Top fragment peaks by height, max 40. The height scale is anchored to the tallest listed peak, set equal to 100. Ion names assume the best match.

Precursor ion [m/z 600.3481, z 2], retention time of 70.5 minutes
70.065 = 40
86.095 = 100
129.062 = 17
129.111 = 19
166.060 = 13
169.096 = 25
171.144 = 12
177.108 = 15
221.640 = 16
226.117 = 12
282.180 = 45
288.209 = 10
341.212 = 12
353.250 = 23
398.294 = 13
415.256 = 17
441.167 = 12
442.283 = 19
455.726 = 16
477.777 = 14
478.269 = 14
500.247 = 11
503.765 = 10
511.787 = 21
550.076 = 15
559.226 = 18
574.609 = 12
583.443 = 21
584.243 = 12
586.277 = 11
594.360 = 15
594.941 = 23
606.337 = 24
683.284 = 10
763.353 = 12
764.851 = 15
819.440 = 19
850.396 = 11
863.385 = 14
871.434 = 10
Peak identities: 606.34 [y5], 819.44 [y7 +NV], 169.10 [b2 +PA], 282.18 [b3 +L], 594.36 [b6 +VNV], 478.27 [b5-17], 70.07 [Imm-P], 86.10 [Imm-L/I]
ID: PALVNVFNAVR - about even
Precursor neutral mass: 1198.682 Da

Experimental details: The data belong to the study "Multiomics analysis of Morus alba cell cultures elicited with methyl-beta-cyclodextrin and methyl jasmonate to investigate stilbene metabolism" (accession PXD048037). Source species: Morus alba. The sample: material: suspension culture cells; extract: total protein, phenol extraction, tryptic digest; time: 48 h. Digestion protease: trypsin. Instrument used: 6550 iFunnel Q-TOF LC/MS. Fragmentation used: CID.